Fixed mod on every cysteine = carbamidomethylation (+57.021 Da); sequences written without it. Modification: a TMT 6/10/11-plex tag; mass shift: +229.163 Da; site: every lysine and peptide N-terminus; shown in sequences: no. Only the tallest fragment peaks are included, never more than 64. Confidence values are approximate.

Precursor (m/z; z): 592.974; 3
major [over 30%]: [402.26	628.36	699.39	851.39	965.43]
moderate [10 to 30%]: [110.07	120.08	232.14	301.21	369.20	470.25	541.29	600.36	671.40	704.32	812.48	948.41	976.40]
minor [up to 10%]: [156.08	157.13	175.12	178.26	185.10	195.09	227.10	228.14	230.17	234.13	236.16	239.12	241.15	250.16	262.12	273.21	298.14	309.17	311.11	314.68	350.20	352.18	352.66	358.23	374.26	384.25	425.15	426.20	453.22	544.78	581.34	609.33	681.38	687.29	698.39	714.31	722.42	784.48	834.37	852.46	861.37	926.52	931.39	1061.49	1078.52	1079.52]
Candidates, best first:
1) ATPEAINFM(diox)ATHGR [90%]
Modifications: dioxidation on M9 | Molecular formula: C73[13C]4H122N21[15N]O24S | Calculated monoisotopic mass: 1775.8828 Da | Backbone bonds with an ion: 12 of 13 | Protein: Riboflavin biosynthesis protein RibBA (ribBA, B8FXB5) | Location: 42-55 | Stretches of unproven order: P3-E4
Peak labels: 110.07 -> imm. H | 120.08 -> imm. F | 175.12 -> y1 | 185.10 -> y3++ | 195.09 -> internal HG | 227.10 -> internal PE | 228.14 -> internal IN | 230.17 -> cleaved tag | 232.14 -> y2 | 234.13 -> internal NF-CO | 239.12 -> internal TH | 262.12 -> internal NF | 273.21 -> a1 | 298.14 -> internal PEA | 301.21 -> b1 | 311.11 -> internal FM(diox) | 352.18 -> y3-NH3 | 352.66 -> y6++ | 369.20 -> y3 | 374.26 -> a2 | 384.25 -> b2-H2O | 402.26 -> b2 | 425.15 -> internal NFM(diox) | 426.20 -> y7++ | 453.22 -> y4-NH3 | 470.25 -> y4 | 541.29 -> y5 | 600.36 -> a4 | 628.36 -> b4 | 671.40 -> a5 | 681.38 -> b5-H2O | 687.29 -> y6-NH3 | 699.39 -> b5 | 704.32 -> y6 | 784.48 -> a6 | 812.48 -> b6 | 834.37 -> y7-NH3 | 851.39 -> y7 | 926.52 -> b7 | 948.41 -> y8-NH3 | 965.43 -> y8 | 1061.49 -> y9-NH3 | 1078.52 -> y9 | 1079.52 -> y9 iso1

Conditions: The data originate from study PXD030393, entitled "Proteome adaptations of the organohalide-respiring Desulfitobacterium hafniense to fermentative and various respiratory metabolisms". organism=Desulfitobacterium hafniense DCB-2. The sample: strain: DCB-2; material: cells; extract: OFF-Gel peptide fraction; fraction: 10. Proteins were subjected to digestion with trypsin. MS/MS on Orbitrap Fusion Lumos, fragmentation by HCD.